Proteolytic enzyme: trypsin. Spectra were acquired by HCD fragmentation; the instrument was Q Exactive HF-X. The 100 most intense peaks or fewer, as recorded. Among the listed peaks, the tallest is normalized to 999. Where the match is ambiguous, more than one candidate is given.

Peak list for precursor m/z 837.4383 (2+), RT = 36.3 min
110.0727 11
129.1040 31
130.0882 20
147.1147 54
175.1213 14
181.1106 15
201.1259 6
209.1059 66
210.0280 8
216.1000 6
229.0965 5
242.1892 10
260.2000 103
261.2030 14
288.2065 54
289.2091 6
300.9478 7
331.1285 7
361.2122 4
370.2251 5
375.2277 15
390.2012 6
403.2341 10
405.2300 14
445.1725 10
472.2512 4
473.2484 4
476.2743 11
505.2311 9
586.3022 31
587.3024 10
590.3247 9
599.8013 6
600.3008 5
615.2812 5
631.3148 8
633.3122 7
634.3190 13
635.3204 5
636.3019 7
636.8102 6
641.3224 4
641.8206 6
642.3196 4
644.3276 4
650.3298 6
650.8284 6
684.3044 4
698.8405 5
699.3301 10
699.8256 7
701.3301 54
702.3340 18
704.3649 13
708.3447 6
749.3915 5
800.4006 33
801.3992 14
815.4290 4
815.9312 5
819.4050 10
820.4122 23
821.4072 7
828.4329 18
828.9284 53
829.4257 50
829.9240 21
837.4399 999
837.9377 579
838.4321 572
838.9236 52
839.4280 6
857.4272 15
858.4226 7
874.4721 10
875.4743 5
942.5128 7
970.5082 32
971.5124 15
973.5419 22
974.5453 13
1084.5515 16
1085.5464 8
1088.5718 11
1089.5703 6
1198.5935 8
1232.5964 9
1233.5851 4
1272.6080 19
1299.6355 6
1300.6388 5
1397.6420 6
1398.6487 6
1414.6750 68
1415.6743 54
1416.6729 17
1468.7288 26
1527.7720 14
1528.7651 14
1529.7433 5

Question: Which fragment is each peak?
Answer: 147.11: y1 +K, 260.20: y2 +I, 375.23: y3 +D, 476.27: y4 +T, 590.32: y5 +N, 704.36: y6 +N, 874.47: y8 +GL, 973.54: y9 +V, 1088.57: y10 +D, 370.23: b3 +RVN, 586.30: b5 +TD, 701.33: b6 +D, 800.40: b7 +V, 857.43: b8 +G, 970.51: b9 +L, 1084.55: b10 +N, 1198.59: b11 +N, 599.80: b11^2+, 1299.64: b12 +T, 650.33: b12^2+, 1414.68: b13 +D, 1527.77: b14 +I, 129.10: y1-H2O, 130.09: y1-NH3, 242.19: y2-H2O, 684.30: b6-NH3, 641.32: b12-H2O^2+, 641.82: b12-NH3^2+, 1397.64: b13-NH3, 698.84: b13-H2O^2+, 699.33: b13-NH3^2+, 829.43: a8, 942.51: a9, 828.43: precursor-H2O^2+, 828.93: precursor-NH3^2+, 837.44: precursor^2+, 216.10: internal NT, 229.10: internal NN, 331.13: internal NTD, 445.17: internal NNTD, 261.20: y2 iso1, 587.30: b5 iso1, 600.30: b11^2+ iso1, 642.32: b12-NH3^2+ iso1, 650.83: b12^2+ iso1, 699.83: b13-NH3^2+ iso1, 702.33: b6 iso1, 801.40: b7 iso1, 837.94: precursor^2+ iso1, 838.43: precursor^2+ iso2, 875.47: y8 iso1, 971.51: b9 iso1, 974.55: y9 iso1, 1085.55: b10 iso1, 1089.57: y10 iso1, 1300.64: b12 iso1, 1398.65: b13-NH3 iso1, 1415.67: b13 iso1, 1416.67: b13 iso2, 1528.77: b14 iso1

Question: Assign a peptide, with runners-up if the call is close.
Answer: RVNTDDVGLNNTDIK
Estimated confidence: very strong